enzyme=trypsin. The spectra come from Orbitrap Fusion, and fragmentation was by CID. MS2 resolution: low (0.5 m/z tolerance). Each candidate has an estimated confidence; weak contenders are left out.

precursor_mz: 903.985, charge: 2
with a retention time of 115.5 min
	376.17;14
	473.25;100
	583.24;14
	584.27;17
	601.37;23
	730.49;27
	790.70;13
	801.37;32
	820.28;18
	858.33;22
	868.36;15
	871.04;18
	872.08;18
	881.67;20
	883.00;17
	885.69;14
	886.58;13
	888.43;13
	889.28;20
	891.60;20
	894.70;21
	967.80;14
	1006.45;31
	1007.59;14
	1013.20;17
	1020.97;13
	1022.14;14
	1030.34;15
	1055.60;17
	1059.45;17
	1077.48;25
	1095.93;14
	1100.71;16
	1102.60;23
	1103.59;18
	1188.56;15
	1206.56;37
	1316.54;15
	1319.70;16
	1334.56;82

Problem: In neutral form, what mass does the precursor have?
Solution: 1805.955 Da, i.e. (m/z − 1.00728) × 2.

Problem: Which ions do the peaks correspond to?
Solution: y2 +PK[+229.1629] 473.25; y3 +Q 601.37; y4 +E 730.49; y5 +A 801.37; y8 +SLV 1100.71; b9 1006.45; b10 +A 1077.48; b11 +E 1206.56; b12 +Q 1334.56; y3-H2O 583.24; y3-NH3 584.27; b8-H2O 889.28; b10-H2O 1059.45; b11-H2O 1188.56; b12-H2O 1316.54; y1 or b3-H2O 376.17; b9 13C 1007.59

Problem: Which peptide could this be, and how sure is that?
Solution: TYEEIASLVAEQPK[+229.1629] - confident